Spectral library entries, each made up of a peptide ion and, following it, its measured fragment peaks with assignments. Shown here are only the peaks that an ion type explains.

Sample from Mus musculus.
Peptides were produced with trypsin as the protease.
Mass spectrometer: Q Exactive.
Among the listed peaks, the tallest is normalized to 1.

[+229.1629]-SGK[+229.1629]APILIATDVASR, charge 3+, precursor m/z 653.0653
{158.092, 0.10} y1-17
{175.119, 0.34} y1
{230.170, 0.79} intact tag
{245.125, 0.09} y2-17
{317.202, 0.17} b1
{366.246, 0.12} b3(2+)
{401.763, 0.46} b4(2+)
{432.257, 0.86} y4
{450.290, 0.14} b5(2+)
{506.833, 0.86} b6(2+)
{547.289, 0.09} y5
{563.374, 1.00} b7(2+)
{619.915, 0.54} b8(2+)
{647.061, 0.29} p-18(3+)
{655.436, 0.24} b9(2+)
{719.368, 0.39} y7
{763.472, 0.71} b11(2+)
{820.996, 0.10} y14(2+)
{832.453, 0.40} y8
{848.531, 0.12} b13(2+)
{945.535, 0.34} y9
{1155.673, 0.34} y11
Chance of being right: 99%

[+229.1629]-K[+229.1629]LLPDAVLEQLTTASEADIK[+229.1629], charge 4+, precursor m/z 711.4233
{101.072, 0.09} immonium Q
{102.055, 0.08} immonium E
{230.170, 0.16} intact tag
{243.134, 0.09} int LE
{376.276, 0.91} y1
{407.303, 0.09} b3(2+)
{489.360, 0.70} y2
{513.343, 0.16} b5(2+)
{548.860, 0.37} b6(2+)
{598.397, 1.00} b7(2+)
{604.392, 0.55} y3
{654.936, 0.90} b8(2+)
{675.425, 0.43} y4
{719.463, 0.62} b9(2+)
{783.487, 0.74} b10(2+)
{804.473, 0.16} y5
{840.028, 0.09} b11(2+)
{891.492, 0.43} y6
{909.510, 0.11} y15(2+)
Chance of being right: 99%

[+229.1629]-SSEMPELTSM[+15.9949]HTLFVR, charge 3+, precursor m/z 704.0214
{104.053, 0.09} immonium M
{110.072, 0.33} immonium H
{120.081, 0.06} immonium F
{175.119, 0.29} y1
{199.108, 0.10} int PE-28
{215.139, 0.04} int LT
{227.103, 0.27} int PE
{230.170, 0.23} intact tag
{274.188, 0.05} y2
{317.203, 0.04} b1
{340.187, 0.06} int PEL
{377.722, 0.09} y6-18(2+)
{386.728, 0.11} y6(2+)
{404.234, 0.08} b2
{421.257, 0.13} y3
{471.761, 0.04} y8-64(2+)
{503.759, 0.04} y8(2+)
{505.280, 0.08} a3
{522.283, 0.05} y9-64(2+)
{533.277, 0.62} b3
{534.341, 0.18} y4
{554.286, 0.07} y9(2+)
{635.389, 0.35} y5
{664.317, 1.00} b4
{682.690, 0.28} p-64(3+)
{698.020, 0.09} p-18(3+)
{761.373, 0.04} b5
{772.446, 0.34} y6
{855.482, 0.15} y7-64
{862.419, 0.11} a6
{890.413, 0.75} b6
{942.516, 0.30} y8-64
{975.503, 0.05} a7
{1003.497, 0.15} b7
{1006.515, 0.10} y8
{1043.564, 0.25} y9-64
{1104.545, 0.05} b8
{1107.563, 0.08} y9
{1156.651, 0.07} y10-64
{1191.583, 0.04} b9
{1382.739, 0.04} y12-64
Chance of being right: 99%